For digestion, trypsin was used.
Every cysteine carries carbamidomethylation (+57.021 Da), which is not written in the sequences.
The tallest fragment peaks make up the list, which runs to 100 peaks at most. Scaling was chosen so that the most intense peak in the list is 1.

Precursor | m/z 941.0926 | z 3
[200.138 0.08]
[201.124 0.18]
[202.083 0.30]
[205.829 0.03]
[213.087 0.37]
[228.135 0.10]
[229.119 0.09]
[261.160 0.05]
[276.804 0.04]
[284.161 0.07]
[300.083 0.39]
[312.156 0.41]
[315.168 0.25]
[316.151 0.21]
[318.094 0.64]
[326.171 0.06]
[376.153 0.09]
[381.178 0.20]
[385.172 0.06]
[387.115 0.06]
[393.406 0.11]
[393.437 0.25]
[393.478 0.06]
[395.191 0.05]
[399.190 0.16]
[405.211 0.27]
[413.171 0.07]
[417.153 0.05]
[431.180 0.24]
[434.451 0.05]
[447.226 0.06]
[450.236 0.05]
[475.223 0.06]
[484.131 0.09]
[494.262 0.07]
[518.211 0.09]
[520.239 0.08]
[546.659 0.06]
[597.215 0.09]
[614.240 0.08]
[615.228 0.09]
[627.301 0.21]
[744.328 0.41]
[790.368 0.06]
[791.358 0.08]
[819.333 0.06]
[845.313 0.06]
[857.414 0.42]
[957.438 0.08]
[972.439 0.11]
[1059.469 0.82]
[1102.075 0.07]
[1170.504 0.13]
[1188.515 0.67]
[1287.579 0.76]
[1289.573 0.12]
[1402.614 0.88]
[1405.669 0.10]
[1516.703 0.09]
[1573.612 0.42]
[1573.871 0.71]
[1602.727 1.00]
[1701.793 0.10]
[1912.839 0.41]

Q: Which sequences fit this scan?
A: DSDLSNIYPDVSIDVESDLSHDTER
Reliability: confident, 99%

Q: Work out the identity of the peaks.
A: 200.14 -> internal-NI-CO, 201.12 -> internal-LS, 202.08 -> internal-SN, 213.09 -> internal-PD, 228.14 -> internal-NI, 229.12 -> internal-DL, 300.08 -> b3-H2O, 312.16 -> internal-PDV, 315.17 -> internal-LSN, 316.15 -> internal-SDL, 318.09 -> b3, 376.15 -> internal-YPD, 399.19 -> internal-PDVS, 405.21 -> y3, 413.17 -> b4-H2O, 431.18 -> b4, 518.21 -> b5, 520.24 -> y4, 614.24 -> b6-H2O, 615.23 -> b6-NH3, 627.30 -> internal-PDVSID, 744.33 -> y6, 857.41 -> y7, 957.44 -> y17++, 972.44 -> y8, 1059.47 -> y9, 1170.50 -> y10-H2O, 1188.52 -> y10, 1287.58 -> y11, 1402.61 -> y12, 1602.73 -> y14, 1701.79 -> y15

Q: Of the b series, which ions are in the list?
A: b3, b4 and b5.

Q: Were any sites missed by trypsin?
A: Zero missed sites.

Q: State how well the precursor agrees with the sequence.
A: Since the calculated m/z is 941.0931, the error works out to -0.5 ppm.

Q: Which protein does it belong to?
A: ANK_REP_REGION domain-containing protein (A0A5K4F8D2), residues 1785 to 1809; the same sequence is also encoded elsewhere (other genes: 1).